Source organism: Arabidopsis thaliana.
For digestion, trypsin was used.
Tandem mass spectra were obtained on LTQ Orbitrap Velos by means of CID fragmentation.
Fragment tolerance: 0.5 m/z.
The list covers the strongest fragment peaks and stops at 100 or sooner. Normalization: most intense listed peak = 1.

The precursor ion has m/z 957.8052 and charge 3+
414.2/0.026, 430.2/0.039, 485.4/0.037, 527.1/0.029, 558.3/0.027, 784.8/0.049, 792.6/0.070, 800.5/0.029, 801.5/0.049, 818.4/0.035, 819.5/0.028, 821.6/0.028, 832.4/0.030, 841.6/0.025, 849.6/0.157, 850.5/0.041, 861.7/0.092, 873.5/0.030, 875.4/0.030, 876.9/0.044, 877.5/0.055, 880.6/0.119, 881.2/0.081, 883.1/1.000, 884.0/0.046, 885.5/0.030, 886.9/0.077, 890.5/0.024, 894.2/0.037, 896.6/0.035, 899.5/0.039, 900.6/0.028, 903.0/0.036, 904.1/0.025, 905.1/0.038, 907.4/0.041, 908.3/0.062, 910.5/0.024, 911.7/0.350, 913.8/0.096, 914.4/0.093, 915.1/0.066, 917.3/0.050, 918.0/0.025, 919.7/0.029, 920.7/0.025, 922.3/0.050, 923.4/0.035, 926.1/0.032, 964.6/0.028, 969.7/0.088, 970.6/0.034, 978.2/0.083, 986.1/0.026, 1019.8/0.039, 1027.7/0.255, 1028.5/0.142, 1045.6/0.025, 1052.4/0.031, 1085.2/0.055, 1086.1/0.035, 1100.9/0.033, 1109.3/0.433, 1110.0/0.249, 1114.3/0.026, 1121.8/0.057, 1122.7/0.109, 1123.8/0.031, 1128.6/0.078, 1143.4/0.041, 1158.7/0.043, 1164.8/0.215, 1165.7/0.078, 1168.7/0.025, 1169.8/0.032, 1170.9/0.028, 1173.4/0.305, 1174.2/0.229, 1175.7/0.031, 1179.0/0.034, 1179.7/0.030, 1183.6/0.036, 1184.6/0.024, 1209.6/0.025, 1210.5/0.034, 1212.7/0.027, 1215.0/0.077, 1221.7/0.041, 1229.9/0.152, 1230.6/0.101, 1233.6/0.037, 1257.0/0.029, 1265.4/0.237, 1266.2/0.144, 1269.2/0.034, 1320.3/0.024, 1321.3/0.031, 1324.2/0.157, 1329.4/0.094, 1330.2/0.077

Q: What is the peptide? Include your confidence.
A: TLQALQYVQENPDEVC[Propionamide]PAGWKPGEK [90%]

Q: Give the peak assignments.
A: 430.2 [y4], 558.3 [y5], 969.7 [y9], 849.6 [y15++], 913.8 [y16++], 978.2 [y17++], 1027.7 [y18++], 1109.3 [y19++], 1173.4 [y20++], 1229.9 [y21++], 1265.4 [y22++], 1329.4 [y23++], 414.2 [b4], 818.4 [b7], 1045.6 [b9], 1028.5 [b9-NH3], 970.6 [y9 isotope]

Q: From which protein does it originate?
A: 2-Cys peroxiredoxin BAS1-like, chloroplastic (At5g06290, Q9C5R8), residues 233 to 257; number of other genes with the same peptide: 3.

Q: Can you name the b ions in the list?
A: b4, b7 and b9.

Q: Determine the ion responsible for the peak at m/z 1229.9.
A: The peak at m/z 1229.9 comes from y21++, that is, the last 21 residues (LQYVQENPDEVCPAGWKPGEK), charge 2+.

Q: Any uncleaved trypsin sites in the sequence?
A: Missed sites: 0.